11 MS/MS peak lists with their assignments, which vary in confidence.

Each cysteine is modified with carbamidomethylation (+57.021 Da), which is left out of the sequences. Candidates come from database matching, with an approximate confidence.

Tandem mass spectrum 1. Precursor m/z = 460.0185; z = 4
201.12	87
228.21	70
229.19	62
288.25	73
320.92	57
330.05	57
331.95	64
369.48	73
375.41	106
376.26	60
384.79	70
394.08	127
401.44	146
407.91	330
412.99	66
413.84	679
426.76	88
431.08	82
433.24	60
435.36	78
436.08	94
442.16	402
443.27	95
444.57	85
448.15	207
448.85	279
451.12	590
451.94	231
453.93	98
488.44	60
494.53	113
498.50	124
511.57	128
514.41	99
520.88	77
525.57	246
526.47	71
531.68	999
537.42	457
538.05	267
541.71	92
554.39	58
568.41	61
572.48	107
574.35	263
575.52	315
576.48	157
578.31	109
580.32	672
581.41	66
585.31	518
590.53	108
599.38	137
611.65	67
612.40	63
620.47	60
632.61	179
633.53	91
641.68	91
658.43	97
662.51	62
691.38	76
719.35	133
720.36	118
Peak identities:
| m/z | ion |
|---|---|
| 288.25 | y2 +LR |
| 401.44 | y3 +I |
| 514.41 | y4 +L |
| 658.43 | y6 +GS |
| 498.50 | y9^2 +ISH |
| 413.84 | y11^3 +DK |
| 494.53 | y13^3 +LE |
| 537.42 | y14^3 +E |
| 580.32 | y15^3 +K |
| 228.21 | b2 +VK |
| 599.38 | b5 +ELE |
| 590.53 | b10^2 |
| 662.51 | b12^2 +GS |
| 442.16 | y8^2 or b12^3 |
Ranking: {"VKELEDKISHGSLILR": "90%"}
Mods: none
Theoretical neutral mass: 1836.0469 Da
Cleavages seen: 9 of 15
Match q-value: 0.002
Organism: Chlamydomonas reinhardtii
Neutral mass: 1836.045 Da
Residues the ladder does not order: L4-E5, D6-K7, I8-H10, G11-S12, L15-R16

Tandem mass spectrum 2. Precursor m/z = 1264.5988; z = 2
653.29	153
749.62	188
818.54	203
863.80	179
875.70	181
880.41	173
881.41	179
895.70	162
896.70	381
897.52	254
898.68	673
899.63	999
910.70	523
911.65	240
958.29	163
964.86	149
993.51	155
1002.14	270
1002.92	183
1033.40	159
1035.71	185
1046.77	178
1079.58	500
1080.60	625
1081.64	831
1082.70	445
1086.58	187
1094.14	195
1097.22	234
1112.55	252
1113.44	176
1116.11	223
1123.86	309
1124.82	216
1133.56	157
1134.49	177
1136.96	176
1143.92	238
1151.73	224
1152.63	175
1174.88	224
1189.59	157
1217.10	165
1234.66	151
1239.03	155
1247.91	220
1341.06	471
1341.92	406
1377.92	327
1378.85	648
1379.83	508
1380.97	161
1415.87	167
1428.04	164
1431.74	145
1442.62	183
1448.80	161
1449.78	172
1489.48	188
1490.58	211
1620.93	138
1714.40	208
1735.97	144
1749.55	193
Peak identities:
| m/z | ion |
|---|---|
| 653.29 | y5 |
| 880.41 | y7 +QV |
| 993.51 | y8 +I |
| 1080.60 | y9 +S |
| 1377.92 | y12 +PTV |
| 1033.40 | y19^2 |
| 1151.73 | b11 |
| 1448.80 | b14 +PTV |
| 1133.56 | b11-H2O |
| 1431.74 | b14-NH3 |
| 1152.63 | b11 M+1 |
| 1449.78 | b14 M+1 |
Ranking: {"SQTFSTAADNQPTVSIQVYEGER": "75%"}
Neutral mass: 2527.183 Da

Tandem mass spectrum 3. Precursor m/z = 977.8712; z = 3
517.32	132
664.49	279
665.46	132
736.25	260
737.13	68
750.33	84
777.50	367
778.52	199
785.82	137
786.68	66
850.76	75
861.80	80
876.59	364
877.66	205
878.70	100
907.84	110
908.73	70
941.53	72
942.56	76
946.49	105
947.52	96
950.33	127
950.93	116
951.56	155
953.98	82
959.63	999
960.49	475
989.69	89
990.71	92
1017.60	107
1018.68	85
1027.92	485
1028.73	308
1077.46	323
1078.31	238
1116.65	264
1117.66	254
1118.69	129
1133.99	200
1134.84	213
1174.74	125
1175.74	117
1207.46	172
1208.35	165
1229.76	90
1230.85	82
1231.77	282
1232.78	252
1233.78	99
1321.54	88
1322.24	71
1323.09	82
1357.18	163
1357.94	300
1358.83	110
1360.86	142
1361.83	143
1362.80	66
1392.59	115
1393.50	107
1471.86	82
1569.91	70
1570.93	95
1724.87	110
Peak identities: -
Ranking: not identified
Neutral mass: 2930.592 Da

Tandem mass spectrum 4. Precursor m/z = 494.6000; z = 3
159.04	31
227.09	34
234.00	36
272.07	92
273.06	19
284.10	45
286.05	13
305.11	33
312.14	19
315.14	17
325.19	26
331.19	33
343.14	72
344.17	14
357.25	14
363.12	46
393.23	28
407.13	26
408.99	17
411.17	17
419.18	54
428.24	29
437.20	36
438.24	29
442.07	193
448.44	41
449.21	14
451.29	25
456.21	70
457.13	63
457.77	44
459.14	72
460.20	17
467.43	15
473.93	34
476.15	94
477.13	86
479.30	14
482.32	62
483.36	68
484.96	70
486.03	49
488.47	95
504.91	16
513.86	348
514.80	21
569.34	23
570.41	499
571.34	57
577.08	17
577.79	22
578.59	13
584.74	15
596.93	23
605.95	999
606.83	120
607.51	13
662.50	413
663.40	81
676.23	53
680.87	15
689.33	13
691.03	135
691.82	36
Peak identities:
| m/z | ion |
|---|---|
| 393.23 | y6^2 |
| 513.86 | y8^2 +IQ |
| 570.41 | y9^2 +L |
| 605.95 | y10^2 +A |
| 662.50 | y11^2 +L |
| 442.07 | y11^3 |
| 691.03 | y12^2 +G |
| 272.07 | b3 +TGL |
| 343.14 | b4 +A |
| 456.21 | b5 +L |
| 569.34 | b6 +I |
Ranking: {"TGLALIQTGHWER": "95%"}
Mods: none
Theoretical neutral mass: 1480.7787 Da
Cleavages seen: 7 of 12
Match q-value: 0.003
Organism: Chlamydomonas reinhardtii
Neutral mass: 1480.778 Da
Residues the ladder does not order: T8-R13

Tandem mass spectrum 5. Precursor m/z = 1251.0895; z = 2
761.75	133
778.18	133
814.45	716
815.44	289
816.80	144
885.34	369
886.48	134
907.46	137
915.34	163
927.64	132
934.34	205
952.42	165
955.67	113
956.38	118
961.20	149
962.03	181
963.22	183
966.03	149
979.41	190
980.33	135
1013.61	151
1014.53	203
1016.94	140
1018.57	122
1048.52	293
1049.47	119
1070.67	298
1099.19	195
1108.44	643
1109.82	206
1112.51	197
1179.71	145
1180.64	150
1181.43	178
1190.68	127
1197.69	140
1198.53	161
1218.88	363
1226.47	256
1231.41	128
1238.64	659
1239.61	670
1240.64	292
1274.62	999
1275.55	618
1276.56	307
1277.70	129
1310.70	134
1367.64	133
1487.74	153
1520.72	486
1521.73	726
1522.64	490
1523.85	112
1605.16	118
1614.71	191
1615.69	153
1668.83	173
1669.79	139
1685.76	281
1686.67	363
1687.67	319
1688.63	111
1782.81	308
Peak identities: -
Ranking: unidentified
Neutral mass: 2500.164 Da

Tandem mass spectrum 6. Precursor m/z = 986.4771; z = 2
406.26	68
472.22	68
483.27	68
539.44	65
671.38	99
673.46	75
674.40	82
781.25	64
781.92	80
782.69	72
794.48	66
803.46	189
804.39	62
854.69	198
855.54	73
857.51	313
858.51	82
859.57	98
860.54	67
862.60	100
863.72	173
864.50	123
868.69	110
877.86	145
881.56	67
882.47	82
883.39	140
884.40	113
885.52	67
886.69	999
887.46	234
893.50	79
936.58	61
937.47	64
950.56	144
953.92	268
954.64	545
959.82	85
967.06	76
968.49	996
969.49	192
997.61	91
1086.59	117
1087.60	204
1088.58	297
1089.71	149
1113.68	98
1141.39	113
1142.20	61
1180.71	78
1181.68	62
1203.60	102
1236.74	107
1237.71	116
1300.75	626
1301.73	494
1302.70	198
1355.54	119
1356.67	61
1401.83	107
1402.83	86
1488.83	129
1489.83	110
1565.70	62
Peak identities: -
Ranking: no reliable match
Neutral mass: 1970.940 Da

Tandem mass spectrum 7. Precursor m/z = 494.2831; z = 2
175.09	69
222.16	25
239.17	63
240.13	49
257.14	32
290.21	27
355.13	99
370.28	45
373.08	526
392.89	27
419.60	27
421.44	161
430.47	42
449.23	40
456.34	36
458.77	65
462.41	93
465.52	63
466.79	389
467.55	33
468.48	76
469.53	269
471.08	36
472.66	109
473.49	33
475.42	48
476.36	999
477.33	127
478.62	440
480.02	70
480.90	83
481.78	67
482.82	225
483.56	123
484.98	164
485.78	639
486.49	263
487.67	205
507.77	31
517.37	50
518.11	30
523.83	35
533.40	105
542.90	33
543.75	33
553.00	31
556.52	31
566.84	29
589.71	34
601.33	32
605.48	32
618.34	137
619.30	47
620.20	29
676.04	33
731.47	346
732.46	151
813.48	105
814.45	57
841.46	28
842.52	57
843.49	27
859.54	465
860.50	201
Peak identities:
| m/z | ion |
|---|---|
| 175.09 | y1 +R |
| 290.21 | y2 +D |
| 517.37 | y4 +NL |
| 618.34 | y5 +T |
| 731.47 | y6 +L |
| 859.54 | y7 +Q |
| 257.14 | b2 +KQ |
| 370.28 | b3 +L |
| 813.48 | b7 |
| 601.33 | y5-NH3 |
| 841.46 | y7-H2O |
| 842.52 | y7-NH3 |
| 421.44 | y7-H2O^2 |
| 239.17 | b2-H2O |
| 619.30 | y5 M+1 |
| 732.46 | y6 M+1 |
| 814.45 | b7 M+1 |
| 843.49 | y7-NH3 M+1 |
| 860.50 | y7 M+1 |
Ranking: {"KQLTNLDR": "90%"}
Mods: none
Theoretical neutral mass: 986.5509 Da
Cleavages seen: 6 of 7
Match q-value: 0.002
Organism: Chlamydomonas reinhardtii
Neutral mass: 986.552 Da
Residues the ladder does not order: N5-L6

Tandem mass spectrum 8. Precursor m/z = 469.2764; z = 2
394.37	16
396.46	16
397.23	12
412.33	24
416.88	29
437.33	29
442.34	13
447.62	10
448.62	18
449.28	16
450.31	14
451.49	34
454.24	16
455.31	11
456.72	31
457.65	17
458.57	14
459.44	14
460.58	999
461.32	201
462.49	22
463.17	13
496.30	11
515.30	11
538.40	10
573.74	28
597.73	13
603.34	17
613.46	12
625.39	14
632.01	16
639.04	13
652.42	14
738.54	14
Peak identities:
| m/z | ion |
|---|---|
| 460.58 | p-H2O^2 |
Ranking: {"QAIEVHIK": "65%"}
Neutral mass: 936.538 Da

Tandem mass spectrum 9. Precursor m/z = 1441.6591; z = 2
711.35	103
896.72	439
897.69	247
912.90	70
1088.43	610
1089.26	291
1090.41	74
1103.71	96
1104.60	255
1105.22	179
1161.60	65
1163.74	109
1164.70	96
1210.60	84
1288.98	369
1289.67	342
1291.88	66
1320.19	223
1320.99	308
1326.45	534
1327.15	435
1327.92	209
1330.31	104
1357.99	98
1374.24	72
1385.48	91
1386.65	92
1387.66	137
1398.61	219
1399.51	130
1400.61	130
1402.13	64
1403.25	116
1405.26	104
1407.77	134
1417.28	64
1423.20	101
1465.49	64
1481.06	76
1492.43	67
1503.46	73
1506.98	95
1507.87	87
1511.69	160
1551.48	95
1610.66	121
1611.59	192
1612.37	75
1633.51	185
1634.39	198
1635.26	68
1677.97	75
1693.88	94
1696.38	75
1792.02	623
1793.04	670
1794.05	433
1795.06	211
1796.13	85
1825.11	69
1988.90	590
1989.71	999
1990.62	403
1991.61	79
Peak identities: -
Ranking: unknown
Neutral mass: 2881.304 Da

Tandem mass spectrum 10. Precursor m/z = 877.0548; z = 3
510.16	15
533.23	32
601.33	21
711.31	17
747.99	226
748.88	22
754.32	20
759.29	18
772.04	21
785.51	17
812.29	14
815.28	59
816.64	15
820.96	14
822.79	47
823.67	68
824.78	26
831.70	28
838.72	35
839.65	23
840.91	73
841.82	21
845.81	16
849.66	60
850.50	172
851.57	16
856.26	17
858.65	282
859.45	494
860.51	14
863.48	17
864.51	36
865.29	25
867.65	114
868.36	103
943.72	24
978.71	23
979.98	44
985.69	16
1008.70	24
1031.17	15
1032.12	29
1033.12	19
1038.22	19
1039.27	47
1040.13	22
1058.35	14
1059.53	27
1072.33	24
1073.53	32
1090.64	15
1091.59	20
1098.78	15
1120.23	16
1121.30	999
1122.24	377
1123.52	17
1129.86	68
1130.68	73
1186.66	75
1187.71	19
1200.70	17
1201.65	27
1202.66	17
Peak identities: -
Ranking: no confident match
Neutral mass: 2628.143 Da

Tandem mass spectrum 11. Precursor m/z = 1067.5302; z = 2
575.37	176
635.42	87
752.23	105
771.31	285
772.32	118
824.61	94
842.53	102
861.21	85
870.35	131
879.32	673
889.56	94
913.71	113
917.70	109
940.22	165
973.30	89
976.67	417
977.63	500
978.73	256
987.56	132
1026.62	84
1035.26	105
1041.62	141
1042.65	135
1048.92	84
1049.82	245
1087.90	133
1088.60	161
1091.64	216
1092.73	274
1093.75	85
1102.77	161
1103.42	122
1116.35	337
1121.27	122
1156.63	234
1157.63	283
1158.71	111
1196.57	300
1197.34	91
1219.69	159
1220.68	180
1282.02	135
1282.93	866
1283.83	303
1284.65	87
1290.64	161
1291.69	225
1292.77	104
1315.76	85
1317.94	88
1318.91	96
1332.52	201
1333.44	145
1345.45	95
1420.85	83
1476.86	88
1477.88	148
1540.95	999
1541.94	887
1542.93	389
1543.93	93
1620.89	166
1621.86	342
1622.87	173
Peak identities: -
Ranking: none found
Neutral mass: 2133.046 Da

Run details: Species of origin: Chlamydomonas reinhardtii. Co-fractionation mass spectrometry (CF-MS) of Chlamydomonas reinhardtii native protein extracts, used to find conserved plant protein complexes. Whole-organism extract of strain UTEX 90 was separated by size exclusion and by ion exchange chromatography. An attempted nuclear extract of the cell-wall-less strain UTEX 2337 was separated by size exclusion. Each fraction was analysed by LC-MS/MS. Digestion enzyme: trypsin. Fragments were measured at unit resolution, so match them within 0.5 m/z.